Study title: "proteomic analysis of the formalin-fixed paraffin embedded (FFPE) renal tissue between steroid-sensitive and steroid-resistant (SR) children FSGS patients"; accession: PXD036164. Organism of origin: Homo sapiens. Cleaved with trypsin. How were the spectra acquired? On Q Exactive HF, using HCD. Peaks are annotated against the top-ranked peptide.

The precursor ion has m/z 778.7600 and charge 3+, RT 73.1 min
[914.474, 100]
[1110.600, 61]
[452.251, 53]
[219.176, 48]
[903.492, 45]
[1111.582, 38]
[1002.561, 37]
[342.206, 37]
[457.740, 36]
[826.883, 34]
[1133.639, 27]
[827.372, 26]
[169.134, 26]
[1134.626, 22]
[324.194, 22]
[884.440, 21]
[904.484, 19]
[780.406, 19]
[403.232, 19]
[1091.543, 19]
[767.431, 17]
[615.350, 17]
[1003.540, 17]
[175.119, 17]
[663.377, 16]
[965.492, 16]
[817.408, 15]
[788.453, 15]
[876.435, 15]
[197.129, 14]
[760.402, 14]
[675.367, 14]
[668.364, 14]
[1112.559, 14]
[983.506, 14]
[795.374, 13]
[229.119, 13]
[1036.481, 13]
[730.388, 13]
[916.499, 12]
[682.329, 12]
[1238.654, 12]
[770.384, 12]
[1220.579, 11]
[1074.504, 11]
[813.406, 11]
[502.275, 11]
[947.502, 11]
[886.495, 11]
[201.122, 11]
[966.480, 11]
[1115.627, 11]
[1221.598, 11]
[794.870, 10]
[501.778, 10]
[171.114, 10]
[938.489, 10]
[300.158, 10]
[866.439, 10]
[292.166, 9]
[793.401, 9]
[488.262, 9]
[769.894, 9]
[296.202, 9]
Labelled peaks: 175.119 y1; 457.740 y8^2; 502.275 y4; 615.350 y5; 682.329 b6-H2O; 730.388 y6; 813.406 b7; 817.408 y7; 866.439 b8-H2O; 884.440 b8; 914.474 y8; 965.492 b9-H2O; 983.506 b9; 1002.561 y19-NH3^2; 1110.600 y10; 1238.654 y12
Best hit: TDPWSLLAVLGAPVPSDLQAQR (confident)
Bonds covered: 11 of 21; Residues the ladder does not order: T1-L7, G11-A12, P13-V14, Q19-Q21